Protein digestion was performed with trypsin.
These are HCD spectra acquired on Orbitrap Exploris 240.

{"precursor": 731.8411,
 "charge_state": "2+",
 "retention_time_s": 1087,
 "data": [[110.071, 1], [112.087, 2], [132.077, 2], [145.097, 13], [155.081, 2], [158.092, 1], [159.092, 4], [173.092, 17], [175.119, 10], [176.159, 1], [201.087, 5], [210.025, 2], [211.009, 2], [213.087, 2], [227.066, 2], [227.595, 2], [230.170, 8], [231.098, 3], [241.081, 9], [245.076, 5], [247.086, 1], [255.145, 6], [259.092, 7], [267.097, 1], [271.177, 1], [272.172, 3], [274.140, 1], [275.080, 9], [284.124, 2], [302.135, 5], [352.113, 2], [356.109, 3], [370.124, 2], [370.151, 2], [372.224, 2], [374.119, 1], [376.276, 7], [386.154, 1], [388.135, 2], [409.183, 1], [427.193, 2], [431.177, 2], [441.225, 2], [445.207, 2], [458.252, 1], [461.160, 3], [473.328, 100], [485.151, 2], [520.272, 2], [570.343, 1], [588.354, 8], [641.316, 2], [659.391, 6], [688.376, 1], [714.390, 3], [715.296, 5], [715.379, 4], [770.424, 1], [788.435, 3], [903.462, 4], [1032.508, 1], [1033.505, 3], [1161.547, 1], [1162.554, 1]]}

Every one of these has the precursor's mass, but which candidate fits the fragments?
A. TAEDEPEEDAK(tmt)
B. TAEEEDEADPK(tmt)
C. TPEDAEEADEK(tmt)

The peptide is TAEEEDEADPK(tmt) (B). How many b and y ions match? 4 for A, 11 for B and 1 for C.

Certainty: 0.99
Peaks accounted for: y1 (376.276); y2 (473.328); y3 (588.354); y4 (659.391); y5 (788.435); y6 (903.462); y7 (1032.508); y8 (1161.547); b2 (173.092); b3 (302.135); b4 (431.177); y3-H2O (570.343); y5-H2O (770.424); b2-H2O (155.081); b3-H2O (284.124); a2 (145.097); a3 (274.140); AE internal (201.087); DP internal (213.087); ED-H2O internal (227.066); EE-CO internal (231.098); EE-H2O internal (241.081); ED internal (245.076); EE internal (259.092); EED-H2O internal (356.109); EEE-H2O internal (370.124); EED internal (374.119); EEE internal (388.135); cleaved tag (230.170); y8 isotope (1162.554)